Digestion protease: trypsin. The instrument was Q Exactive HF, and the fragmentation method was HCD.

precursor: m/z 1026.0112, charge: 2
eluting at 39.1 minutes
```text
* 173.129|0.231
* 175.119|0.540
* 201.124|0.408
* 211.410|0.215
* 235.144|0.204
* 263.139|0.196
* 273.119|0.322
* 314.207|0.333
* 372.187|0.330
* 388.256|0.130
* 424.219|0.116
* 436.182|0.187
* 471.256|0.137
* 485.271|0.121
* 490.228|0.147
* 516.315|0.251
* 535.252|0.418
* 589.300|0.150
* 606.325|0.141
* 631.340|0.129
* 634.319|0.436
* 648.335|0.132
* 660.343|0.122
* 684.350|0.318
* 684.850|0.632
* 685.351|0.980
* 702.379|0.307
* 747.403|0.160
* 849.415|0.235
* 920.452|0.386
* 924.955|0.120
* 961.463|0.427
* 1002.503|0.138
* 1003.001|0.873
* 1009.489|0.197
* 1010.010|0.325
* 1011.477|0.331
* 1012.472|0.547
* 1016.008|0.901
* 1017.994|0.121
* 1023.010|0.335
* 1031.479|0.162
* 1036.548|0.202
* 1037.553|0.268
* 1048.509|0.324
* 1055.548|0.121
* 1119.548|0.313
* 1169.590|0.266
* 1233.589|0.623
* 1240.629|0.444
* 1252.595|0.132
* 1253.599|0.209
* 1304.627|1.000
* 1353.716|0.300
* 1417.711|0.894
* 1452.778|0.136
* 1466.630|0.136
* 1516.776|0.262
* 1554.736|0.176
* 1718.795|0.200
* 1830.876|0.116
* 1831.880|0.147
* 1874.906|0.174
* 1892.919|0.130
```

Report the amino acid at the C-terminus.
Lysine, i.e. K.

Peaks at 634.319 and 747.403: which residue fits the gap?
The difference is 113.084, which corresponds to leucine or isoleucine (L/I), residue mass 113.084.

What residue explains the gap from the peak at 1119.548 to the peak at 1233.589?
The step is 114.041; asparagine (N) has residue mass 114.043 and matches it.

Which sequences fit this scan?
{"VYSGQVIANAQAM[Oxidation]ADQLQK": 0.99}

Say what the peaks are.
235.144: a2+
263.139: b2+
273.119: int. SGQ
372.187: int. SGQV
388.256: y3+
436.182: int. YSGQ
516.315: y4+
535.252: b5+
606.325: a6+
631.340: y5+
634.319: b6+
685.351: y6-NH3+
702.379: y6+
747.403: b7+
849.415: y7+
920.452: y8+
1031.479: y9-NH3+
1048.509: y9+
1055.548: y10-CH4SO+
1119.548: y10+
1169.590: y11-CH4SO+
1233.589: y11+
1240.629: y12-CH4SO+
1304.627: y12+
1353.716: y13-CH4SO+
1417.711: y13+
1452.778: y14-CH4SO+
1516.776: y14+

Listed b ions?
b2, b5, b6 and b7.

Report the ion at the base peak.
It is y12+ at m/z 1304.627: the last 12 residues (ANAQAMADQLQK), charge 1+.

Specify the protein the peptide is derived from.
Serine hydroxymethyltransferase (glyA, P77962), residues 286 to 304.